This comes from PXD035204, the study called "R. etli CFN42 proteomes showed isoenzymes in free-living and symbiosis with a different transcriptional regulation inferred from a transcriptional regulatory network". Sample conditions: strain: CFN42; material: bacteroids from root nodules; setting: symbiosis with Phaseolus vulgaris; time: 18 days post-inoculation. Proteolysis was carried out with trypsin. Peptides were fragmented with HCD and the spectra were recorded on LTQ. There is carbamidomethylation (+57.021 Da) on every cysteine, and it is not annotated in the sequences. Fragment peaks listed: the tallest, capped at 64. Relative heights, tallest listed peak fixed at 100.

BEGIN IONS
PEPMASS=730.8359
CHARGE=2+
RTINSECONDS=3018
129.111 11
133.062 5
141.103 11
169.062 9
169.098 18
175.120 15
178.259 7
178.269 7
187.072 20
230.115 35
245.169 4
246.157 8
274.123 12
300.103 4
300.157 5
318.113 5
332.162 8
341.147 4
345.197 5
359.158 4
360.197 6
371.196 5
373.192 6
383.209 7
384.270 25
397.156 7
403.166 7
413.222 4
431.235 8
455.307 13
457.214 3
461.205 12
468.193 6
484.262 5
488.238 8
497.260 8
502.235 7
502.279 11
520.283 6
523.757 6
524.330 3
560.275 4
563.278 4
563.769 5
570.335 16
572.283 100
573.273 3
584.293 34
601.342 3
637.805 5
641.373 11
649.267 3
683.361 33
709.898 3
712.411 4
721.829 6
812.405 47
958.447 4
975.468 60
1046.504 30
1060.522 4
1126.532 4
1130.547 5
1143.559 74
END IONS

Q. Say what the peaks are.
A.
mz,ion
175.120,y1 +R
246.157,y2 +A
497.260,y4 +NH
584.293,y5 +S
683.361,y6 +V
812.405,y7 +E
975.468,y8 +Y
488.238,y8²⁺
1046.504,y9 +A
523.757,y9²⁺
1143.559,y10 +P
572.283,y10²⁺
637.805,y11²⁺ +M
187.072,b2 +EG
318.113,b3 +M
649.267,b6 +PAY
958.447,y8-NH3
1126.532,y10-NH3
563.278,y10-H2O²⁺
563.769,y10-NH3²⁺
169.062,b2-H2O
300.103,b3-H2O
397.156,b4-H2O
468.193,b5-H2O
721.829,p-H2O²⁺
141.103,int PA-CO
169.098,int PA
332.162,int PAY
461.205,int PAYE
560.275,int PAYEV

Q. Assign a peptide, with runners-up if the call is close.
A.
1) EGMPAYEVSNHAR (0.99)

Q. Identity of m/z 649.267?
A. Ion b6 is the peak at m/z 649.267: the first 6 residues (EGMPAY), charge 1+.